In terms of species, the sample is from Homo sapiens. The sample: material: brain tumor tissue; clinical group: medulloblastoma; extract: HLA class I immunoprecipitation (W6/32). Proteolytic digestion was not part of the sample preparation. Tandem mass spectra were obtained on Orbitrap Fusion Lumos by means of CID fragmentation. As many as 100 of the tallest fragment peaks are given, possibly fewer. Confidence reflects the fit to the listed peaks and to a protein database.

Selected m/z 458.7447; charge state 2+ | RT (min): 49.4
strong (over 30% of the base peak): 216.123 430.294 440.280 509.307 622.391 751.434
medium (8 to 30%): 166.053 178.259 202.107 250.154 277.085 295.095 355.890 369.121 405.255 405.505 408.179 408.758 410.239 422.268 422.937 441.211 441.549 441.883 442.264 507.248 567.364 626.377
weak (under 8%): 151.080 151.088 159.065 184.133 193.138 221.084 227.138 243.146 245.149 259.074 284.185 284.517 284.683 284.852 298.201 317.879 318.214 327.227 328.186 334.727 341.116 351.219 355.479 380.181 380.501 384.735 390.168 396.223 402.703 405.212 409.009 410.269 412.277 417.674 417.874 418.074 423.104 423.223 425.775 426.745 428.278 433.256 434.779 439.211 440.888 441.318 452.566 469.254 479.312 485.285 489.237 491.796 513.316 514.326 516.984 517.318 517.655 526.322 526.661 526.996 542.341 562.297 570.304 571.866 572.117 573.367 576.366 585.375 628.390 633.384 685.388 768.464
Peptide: IPAGAVLEM[Oxidation] (very high, 99%)
Chemical formula: C40H69N9O13S; Monoisotopic mass: 915.4736 Da; Precursor mass error: +1.4 ppm; Share of listed intensity explained: 30%; Backbone bonds with an ion: 4 of 8; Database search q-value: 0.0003; Protein match: Thromboxane-A synthase (TBXAS1, P24557); Protein's organism: Homo sapiens; Order not shown by the fragments: I1-A5
Annotation: 166.053 y1 | 277.085 y2-H2O | 295.095 y2 | 390.168 y3-H2O | 396.223 PAGAV internal | 408.179 y3 | 410.239 b5 | 426.745 parent-CH4SO²⁺ | 489.237 y4-H2O | 507.248 y4 | 509.307 b6 | 622.391 b7 | 751.434 b8